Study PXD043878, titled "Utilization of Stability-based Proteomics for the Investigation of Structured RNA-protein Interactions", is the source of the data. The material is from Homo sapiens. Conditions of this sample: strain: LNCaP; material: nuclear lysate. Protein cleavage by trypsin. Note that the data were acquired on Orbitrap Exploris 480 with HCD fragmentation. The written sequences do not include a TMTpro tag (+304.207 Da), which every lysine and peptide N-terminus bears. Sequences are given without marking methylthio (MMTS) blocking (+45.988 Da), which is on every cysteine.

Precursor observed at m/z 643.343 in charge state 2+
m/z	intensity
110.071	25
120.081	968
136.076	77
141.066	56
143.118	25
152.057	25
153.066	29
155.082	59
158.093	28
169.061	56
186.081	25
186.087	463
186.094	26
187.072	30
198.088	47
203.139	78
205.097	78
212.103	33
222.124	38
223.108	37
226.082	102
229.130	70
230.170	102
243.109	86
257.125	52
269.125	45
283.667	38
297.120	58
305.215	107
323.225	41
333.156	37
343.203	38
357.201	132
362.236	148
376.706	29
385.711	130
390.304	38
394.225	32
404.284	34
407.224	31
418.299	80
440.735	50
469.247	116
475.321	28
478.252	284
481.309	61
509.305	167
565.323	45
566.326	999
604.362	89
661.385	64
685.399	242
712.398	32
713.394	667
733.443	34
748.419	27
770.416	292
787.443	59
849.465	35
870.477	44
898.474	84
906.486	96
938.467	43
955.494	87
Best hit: GFGFGQGAGAL (99%)
Theoretical neutral mass: 1284.6787 Da
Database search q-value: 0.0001
Protein's organism: Homo sapiens
Cleavage: one end was not made by the enzyme
Ions assigned: 120.081 imm. F | 158.093 internal GQ-CO | 186.087 internal GQ | 203.139 y2 | 205.097 internal FG | 243.109 internal GQG | 257.125 internal QGA | 305.215 tag ion | 333.156 internal FGQ | 362.236 b1 | 481.309 a2 | 509.305 b2 | 566.326 b3 | 685.399 a4 | 713.394 b4 | 770.416 b5 | 870.477 a6 | 898.474 b6 | 938.467 b7-NH3 | 955.494 b7